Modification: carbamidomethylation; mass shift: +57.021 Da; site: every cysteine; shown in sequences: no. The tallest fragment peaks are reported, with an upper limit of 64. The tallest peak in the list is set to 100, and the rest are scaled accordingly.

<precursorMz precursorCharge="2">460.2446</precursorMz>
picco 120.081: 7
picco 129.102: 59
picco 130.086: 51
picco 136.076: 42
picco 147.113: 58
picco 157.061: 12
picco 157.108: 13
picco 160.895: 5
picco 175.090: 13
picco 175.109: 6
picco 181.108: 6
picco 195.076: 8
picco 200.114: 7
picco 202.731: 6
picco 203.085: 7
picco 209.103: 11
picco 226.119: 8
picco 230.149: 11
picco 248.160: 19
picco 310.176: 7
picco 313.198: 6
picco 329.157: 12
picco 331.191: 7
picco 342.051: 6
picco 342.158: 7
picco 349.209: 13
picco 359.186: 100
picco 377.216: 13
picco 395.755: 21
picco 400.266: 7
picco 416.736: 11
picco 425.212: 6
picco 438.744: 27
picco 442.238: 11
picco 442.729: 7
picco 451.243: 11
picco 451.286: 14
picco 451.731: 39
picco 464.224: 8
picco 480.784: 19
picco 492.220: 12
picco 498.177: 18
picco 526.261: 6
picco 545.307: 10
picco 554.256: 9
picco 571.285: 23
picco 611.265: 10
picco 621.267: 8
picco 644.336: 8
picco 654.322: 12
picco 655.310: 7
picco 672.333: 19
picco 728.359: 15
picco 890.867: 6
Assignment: (+43.01)-RIEETTK
P(correct): 90%
PTMs: carbamylation on the N-terminus | Elemental formula: C37H66N12O15 | Mass error: -2.6 ppm | Backbone bonds with an ion: 6 of 6 | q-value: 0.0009 | Taxon: Trichoplusia ni
Marked peaks:
* 129.102 = y1-H2O
* 147.113 = y1
* 130.086 = y1-NH3
* 451.731 = prec-NH3^2
* 571.285 = b4
* 672.333 = b5
* 248.160 = y2
* 349.209 = y3
* 654.322 = b5-H2O
* 230.149 = y2-H2O
* 451.243 = prec-H2O^2
* 442.238 = b3
* 554.256 = b4-NH3
* 644.336 = a5
* 655.310 = b5-NH3
* 200.114 = b1
* 425.212 = b3-NH3
* 313.198 = b2

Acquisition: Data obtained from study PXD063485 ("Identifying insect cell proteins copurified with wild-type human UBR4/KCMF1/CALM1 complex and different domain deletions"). Derived from Trichoplusia ni. Sample details: strain: High Five cells; material: purified recombinant human UBR4/KCMF1/CALM1 complex with copurified insect proteins; extract: HisTrap affinity and size-exclusion purification. Peptides were generated by digestion with trypsin. The spectra come from Orbitrap Exploris 480, and fragmentation was by HCD.